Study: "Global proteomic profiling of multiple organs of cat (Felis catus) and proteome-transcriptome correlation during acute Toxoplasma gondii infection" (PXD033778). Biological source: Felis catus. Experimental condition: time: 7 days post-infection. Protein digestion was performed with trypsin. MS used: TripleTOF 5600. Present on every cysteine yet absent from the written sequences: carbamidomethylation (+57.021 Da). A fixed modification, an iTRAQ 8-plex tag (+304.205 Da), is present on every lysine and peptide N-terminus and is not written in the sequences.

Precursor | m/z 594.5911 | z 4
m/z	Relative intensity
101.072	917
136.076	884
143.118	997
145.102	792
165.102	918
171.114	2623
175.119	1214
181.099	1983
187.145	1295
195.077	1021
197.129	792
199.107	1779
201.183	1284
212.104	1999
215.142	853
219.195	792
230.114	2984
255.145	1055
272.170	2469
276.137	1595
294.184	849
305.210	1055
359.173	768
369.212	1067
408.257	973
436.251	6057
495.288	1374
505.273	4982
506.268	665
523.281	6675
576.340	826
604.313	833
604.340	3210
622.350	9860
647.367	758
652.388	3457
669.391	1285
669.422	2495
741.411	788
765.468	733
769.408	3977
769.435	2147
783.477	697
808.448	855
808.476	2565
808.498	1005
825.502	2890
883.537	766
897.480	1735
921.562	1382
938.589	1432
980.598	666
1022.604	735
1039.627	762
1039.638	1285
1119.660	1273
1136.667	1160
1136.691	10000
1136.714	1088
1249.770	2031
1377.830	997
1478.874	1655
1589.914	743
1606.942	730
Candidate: MSVFQTQLPTLGVGALRPR (prob. 0.99)
Formula: C99[13C]7H179N30[15N]O28S | Calculated mass: 2374.3462 Da | Matched intensity: 77% | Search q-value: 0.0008 | Order not fixed by the main ion series: G12-V13, G14-R17
Assigned peaks: imm. Q = 101.072; internal LG-CO = 143.118; internal LG = 171.114; y1+ = 175.119; internal PT-H2O = 181.099; internal PT = 199.107; internal QT-H2O = 212.104; internal QT = 230.114; y2-NH3+ = 255.145; y2+ = 272.170; intact tag = 305.210; internal PTLG = 369.212; a1+ = 408.257; b1+ = 436.251; a2+ = 495.288; b2-H2O+ = 505.273; b2+ = 523.281; b3-H2O+ = 604.340; b3+ = 622.350; y18+++ = 647.367; y6-NH3+ = 652.388; y6+ = 669.422; b4+ = 769.435; y8-NH3+ = 808.476; y8+ = 825.502; b5+ = 897.480; y9-NH3+ = 921.562; y9+ = 938.589; y10-NH3+ = 1022.604; y10+ = 1039.638; y11-NH3+ = 1119.660; y11+ = 1136.691; y12+ = 1249.770; y13+ = 1377.830; y14+ = 1478.874; y15-NH3+ = 1589.914; y15+ = 1606.942